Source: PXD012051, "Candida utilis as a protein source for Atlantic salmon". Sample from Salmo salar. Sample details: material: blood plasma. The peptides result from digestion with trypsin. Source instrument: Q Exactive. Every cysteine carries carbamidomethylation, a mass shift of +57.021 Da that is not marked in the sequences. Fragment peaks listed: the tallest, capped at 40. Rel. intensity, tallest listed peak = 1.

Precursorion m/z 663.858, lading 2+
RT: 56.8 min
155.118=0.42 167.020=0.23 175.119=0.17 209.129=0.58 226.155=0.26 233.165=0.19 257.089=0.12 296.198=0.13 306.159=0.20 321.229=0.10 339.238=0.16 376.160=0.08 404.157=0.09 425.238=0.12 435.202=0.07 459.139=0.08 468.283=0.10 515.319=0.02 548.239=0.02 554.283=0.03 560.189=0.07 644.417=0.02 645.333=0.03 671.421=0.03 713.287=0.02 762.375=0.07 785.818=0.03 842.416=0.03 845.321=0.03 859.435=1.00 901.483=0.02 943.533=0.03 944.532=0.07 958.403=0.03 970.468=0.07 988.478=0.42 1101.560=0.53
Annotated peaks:
mz,ion
175.119,y(1) +R
306.159,y(2) +M
435.202,y(3) +E
762.375,y(6) +VVE
859.435,y(7) +P
988.478,y(8) +E
1101.560,y(9) +I
226.155,b(2) +[Delta:H(2)C(2)]-AK
339.238,b(3) +I
468.283,b(4) +E
842.416,y(7)-17
970.468,y(8)-18
209.129,b(2)-17
321.229,b(3)-18
296.198,int(PVV)
425.238,int(EPVV)
554.283,int(PVVEE)
Peptide: [Delta:H(2)C(2)]-AKIEPVVEEMR (confidence 0.80) or something else (confidence 0.20)
Measured neutral mass: 1325.701 Da